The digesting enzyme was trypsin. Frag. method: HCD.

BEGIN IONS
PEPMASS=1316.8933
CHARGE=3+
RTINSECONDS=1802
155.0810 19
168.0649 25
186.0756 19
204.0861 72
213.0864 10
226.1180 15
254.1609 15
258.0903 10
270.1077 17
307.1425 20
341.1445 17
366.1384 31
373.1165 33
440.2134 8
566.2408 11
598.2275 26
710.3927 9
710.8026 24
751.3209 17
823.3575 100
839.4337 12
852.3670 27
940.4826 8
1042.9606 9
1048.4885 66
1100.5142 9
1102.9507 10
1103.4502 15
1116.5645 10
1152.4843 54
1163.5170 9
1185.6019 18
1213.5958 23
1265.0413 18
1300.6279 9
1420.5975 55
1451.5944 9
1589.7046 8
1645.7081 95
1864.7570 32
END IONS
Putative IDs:
#1 RPGASIQETC[Carbamidomethyl]ISC[Carbamidomethyl]EC[Carbamidomethyl]DPDGAVPGAPC[Carbamidomethyl]DPVTGQC[Carbamidomethyl]VC[Carbamidomethyl]K	0.99
Modifications: carbamidomethylation on C10, carbamidomethylation on C13, carbamidomethylation on C15, carbamidomethylation on C26, carbamidomethylation on C33 and carbamidomethylation on C35
Calculated mass: 3947.6675 Da
Explained intensity: 83%
Observed mass: 3947.658 Da
Fragment assignments:
internal PG: 155.0810
internal DP: 213.0864
internal PGA: 226.1180
b2: 254.1609
internal PC[Carbamidomethyl]: 258.0903
internal PDG: 270.1077
y2: 307.1425
internal PDGA: 341.1445
internal C[Carbamidomethyl]DP: 373.1165
internal PDGAV: 440.2134
y4: 566.2408
internal PGAPC[Carbamidomethyl]D: 598.2275
b7: 710.3927
y12++: 710.8026
y6: 751.3209
y15++: 823.3575
b8: 839.4337
y7: 852.3670
b9: 940.4826
y20++: 1042.9606
y9: 1048.4885
b10: 1100.5142
b20++: 1102.9507
b20++ 13C: 1103.4502
b21++: 1152.4843
y10: 1163.5170
a11: 1185.6019
b11: 1213.5958
b24++: 1265.0413
b12: 1300.6279
y12: 1420.5975
b14: 1589.7046
y15: 1645.7081
b16: 1864.7570